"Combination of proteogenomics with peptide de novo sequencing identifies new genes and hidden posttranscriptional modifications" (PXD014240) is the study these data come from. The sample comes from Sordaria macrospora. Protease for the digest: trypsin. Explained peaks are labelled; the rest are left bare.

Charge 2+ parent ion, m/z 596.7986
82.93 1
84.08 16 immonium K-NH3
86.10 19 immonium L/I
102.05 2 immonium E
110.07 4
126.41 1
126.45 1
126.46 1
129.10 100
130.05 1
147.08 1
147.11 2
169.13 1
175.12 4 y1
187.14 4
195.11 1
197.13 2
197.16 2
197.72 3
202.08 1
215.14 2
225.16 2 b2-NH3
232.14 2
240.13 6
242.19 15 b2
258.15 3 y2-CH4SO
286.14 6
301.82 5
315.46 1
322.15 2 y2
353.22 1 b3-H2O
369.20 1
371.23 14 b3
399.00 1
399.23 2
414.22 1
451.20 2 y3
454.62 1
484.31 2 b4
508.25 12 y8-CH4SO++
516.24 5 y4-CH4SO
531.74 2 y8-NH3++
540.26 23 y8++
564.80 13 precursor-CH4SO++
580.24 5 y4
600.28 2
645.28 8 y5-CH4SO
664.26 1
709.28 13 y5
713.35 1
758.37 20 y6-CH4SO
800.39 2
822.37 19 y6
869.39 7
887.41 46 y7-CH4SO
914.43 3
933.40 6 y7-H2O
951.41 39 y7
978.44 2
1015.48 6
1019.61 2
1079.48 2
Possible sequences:
1) IKEIEEEM[Oxidation]R (firm)
PTMs: oxidation on M8
Error: +1.8 ppm
Explained intensity: 61%
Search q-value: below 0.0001
Species: Sordaria macrospora